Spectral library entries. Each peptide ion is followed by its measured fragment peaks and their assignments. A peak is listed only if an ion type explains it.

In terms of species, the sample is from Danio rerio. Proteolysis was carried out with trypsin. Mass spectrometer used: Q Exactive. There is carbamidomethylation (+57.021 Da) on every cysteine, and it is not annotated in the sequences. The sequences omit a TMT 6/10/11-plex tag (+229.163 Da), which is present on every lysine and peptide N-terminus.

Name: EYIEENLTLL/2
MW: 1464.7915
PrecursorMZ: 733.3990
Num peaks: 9
102.056 157 immonium E
230.170 762 whole tag
359.214 316 b1
494.283 217 a2
522.276 903 b2
635.361 633 b3
764.403 999 b4
893.450 825 b5
1007.492 566 b6
Assignment confidence: near certain, 99%

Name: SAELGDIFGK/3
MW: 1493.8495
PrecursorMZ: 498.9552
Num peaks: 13
120.081 892 immonium F
230.171 228 whole tag
317.202 46 b1
360.245 60 a2
376.276 149 y1
388.240 158 b2
433.298 904 y2
489.288 187 a3
517.283 601 b3
580.367 449 y3
630.367 77 b4
687.390 86 b5
802.414 999 b6
Assignment confidence: near certain, 99%

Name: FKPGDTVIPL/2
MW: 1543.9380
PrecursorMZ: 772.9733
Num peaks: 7
229.155 860 y2
230.170 911 whole tag
377.240 198 b1
502.304 999 b5^2
552.827 474 b6^2
734.498 273 b2
1003.600 183 b5
Assignment confidence: near certain, 99%